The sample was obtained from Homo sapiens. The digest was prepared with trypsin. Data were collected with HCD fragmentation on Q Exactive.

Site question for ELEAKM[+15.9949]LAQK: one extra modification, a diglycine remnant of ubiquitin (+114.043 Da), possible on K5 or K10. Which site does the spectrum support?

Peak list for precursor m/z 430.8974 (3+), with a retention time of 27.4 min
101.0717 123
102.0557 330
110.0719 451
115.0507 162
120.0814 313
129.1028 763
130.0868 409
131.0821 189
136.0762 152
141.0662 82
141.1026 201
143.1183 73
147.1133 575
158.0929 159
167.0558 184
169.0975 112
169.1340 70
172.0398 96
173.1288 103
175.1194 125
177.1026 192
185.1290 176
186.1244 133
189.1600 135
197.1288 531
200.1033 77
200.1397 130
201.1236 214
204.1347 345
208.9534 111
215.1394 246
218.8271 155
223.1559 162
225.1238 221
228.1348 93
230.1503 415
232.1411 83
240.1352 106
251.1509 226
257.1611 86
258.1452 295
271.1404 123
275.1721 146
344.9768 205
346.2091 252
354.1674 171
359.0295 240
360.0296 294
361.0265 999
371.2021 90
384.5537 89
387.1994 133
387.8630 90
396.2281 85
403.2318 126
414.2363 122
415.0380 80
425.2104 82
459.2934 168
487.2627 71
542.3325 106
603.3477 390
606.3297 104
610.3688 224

There is a fit between y1 at 147.1133, y4²⁺ at 230.1503 and y3 at 346.2091 and K5, and none between y1 at 147.1133, y4²⁺ at 230.1503 and y3 at 346.2091 and K10. The modified residue is K5: ELEAK[+114.0429]M[+15.9949]LAQK.

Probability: 0.99
Ions assigned:
y1-H2O: 129.1028
y1: 147.1133
y4²⁺: 230.1503
y1-NH3: 130.0868
a1: 102.0557
y2-NH3: 258.1452
y3: 346.2091
a2: 215.1394
b2-H2O: 225.1238
b3-H2O: 354.1674
y4: 459.2934
y2: 275.1721
Imm-Q: 101.0717
y5-CH4SO: 542.3325
y5: 606.3297
y2-H2O: 257.1611